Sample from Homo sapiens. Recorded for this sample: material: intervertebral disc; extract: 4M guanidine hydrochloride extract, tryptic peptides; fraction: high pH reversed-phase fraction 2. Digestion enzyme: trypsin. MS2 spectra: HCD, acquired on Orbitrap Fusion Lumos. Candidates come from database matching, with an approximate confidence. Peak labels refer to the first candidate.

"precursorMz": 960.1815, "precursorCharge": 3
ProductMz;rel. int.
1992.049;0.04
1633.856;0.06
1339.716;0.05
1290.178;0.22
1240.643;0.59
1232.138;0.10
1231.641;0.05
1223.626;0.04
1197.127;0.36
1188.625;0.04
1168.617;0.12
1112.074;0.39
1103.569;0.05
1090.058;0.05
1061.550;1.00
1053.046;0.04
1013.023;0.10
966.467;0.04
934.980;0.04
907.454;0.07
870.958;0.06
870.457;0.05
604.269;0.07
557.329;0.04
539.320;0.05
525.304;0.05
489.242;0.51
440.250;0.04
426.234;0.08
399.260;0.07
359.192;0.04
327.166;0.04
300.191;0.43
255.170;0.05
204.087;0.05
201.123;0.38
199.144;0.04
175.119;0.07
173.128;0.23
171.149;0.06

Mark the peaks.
[(175.12, "y1+"), (489.24, "y4+"), (604.27, "y5+"), (870.46, "y14++"), (934.98, "y15++"), (1013.02, "y17++"), (1061.55, "y18++"), (1112.07, "y19++"), (1168.62, "y20++"), (1197.13, "y21++"), (1240.64, "y22++"), (1290.18, "y23++"), (1339.72, "y24++"), (201.12, "b2+"), (300.19, "b3+"), (399.26, "b4+"), (1053.05, "y18-NH3++"), (1103.57, "y19-NH3++"), (1231.64, "y22-H2O++"), (1232.14, "y22-NH3++"), (525.30, "b6-H2O+"), (173.13, "a2+"), (171.15, "VV-CO internal"), (199.14, "VV internal"), (359.19, "SGLT internal"), (870.96, "y14++ isotope")]

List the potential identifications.
SIVVSGLTPGVEYVYTIQVLRDGQER
Reliability: confident

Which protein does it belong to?
Fibronectin (FN1, P02751), residues 1137 to 1162.

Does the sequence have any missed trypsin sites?
1 missed, following R21.

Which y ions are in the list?
y1, y4, y5, y14, y15, y17, y18, y19, y20, y21, y22, y23 and y24.